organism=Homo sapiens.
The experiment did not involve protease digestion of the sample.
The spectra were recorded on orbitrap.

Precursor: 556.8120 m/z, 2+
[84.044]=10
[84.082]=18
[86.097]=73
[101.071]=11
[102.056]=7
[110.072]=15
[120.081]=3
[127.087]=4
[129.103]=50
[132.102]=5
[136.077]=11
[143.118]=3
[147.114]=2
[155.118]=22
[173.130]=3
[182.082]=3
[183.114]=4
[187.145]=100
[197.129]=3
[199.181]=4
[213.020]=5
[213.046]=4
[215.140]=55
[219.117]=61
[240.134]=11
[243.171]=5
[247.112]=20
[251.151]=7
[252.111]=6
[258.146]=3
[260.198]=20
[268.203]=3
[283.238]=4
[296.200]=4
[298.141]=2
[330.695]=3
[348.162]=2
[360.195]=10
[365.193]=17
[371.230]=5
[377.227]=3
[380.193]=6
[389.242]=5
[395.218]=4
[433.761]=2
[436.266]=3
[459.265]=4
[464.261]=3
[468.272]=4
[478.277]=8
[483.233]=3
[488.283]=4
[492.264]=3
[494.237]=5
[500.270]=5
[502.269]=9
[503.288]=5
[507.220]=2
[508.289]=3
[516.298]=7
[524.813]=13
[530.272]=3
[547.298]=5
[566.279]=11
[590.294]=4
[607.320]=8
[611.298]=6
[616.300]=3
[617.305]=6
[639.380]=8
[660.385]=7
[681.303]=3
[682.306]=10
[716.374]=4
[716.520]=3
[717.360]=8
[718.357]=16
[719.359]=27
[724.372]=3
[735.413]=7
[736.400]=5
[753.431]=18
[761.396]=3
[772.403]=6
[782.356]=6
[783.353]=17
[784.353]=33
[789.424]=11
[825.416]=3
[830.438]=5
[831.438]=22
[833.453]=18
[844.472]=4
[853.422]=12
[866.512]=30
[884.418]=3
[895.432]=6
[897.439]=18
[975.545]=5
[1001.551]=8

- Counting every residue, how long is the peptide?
  Length: 9 residues.

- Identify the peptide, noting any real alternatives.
  M(ox)VINHLEKL
Estimated confidence: high, 99%

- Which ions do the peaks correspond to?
  132.102 is y1, 260.198 is y2, 389.242 is y3, 639.380 is y5, 753.431 is y6, 866.512 is y7, 433.761 is y7^2, 247.112 is b2, 360.195 is b3, 611.298 is b5, 724.372 is b6, 853.422 is b7, 243.171 is y2-NH3, 371.230 is y3-H2O, 735.413 is y6-H2O, 736.400 is y6-NH3, 183.114 is b2-CH4SO, 296.200 is b3-CH4SO, 547.298 is b5-CH4SO, 660.385 is b6-CH4SO, 789.424 is b7-CH4SO, 219.117 is a2, 524.813 is p-CH4SO^2, 365.193 is int(INH), 380.193 is int(HLE), 464.261 is int(VINH), 478.277 is int(INHL), 494.237 is int(NHLE), 508.289 is int(HLEK), 84.044 is immonium E-H2O, 84.082 is immonium K-NH3, 86.097 is immonium L/I, 102.056 is immonium E, 110.072 is immonium H

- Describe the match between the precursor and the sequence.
  Calculated m/z 556.8103 implies an error of +3.1 ppm.